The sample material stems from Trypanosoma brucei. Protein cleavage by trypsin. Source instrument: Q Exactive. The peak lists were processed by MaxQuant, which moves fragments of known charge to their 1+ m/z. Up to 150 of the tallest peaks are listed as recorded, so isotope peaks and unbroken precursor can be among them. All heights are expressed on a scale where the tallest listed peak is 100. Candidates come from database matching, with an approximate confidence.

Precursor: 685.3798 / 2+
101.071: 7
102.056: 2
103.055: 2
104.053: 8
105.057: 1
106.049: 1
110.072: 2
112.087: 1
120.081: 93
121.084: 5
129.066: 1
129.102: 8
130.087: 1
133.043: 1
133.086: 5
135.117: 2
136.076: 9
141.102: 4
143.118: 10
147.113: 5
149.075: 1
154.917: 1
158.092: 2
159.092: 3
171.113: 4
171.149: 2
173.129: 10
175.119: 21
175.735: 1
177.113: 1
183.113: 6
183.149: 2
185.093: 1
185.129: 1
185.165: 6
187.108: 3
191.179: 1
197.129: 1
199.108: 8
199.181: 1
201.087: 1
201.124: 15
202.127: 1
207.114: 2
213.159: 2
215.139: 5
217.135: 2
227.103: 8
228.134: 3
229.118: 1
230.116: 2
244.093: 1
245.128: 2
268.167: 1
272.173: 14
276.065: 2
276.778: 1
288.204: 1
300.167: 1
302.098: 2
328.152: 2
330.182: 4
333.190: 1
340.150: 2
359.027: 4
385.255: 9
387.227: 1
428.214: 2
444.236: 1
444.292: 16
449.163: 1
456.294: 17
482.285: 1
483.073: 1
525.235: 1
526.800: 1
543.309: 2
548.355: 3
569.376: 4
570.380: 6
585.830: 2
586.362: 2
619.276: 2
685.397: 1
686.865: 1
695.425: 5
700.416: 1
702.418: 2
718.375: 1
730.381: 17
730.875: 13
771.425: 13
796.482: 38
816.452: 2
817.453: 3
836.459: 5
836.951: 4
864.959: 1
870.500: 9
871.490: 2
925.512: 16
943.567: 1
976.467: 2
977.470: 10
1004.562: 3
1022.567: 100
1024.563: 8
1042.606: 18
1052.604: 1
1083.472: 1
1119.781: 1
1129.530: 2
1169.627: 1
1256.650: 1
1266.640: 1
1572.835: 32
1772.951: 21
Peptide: LSFPETFFLLR
How sure: 99%
PTMs: none
Theoretical neutral mass: 1368.7442 Da
Matched intensity: 48%
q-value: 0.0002
Observed mass: 1368.745 Da
Ion assignments:
E immonium	102.056
R-NH3 immonium	112.087
F immonium	120.081
F immonium isotope	121.084
y1-NH3	158.092
a2	173.129
y1	175.119
b2-H2O	183.113
int PE-CO	199.108
b2	201.124
b2 isotope	202.127
int FP-CO	217.135
int PE	227.103
int FP	245.128
y2	288.204
int PET	328.152
b3-H2O	330.182
int ETFF	525.235
y4	548.355
y5	695.425
y6	796.482
y7	925.512
y8-H2O	1004.562
y8	1022.567
y9	1169.627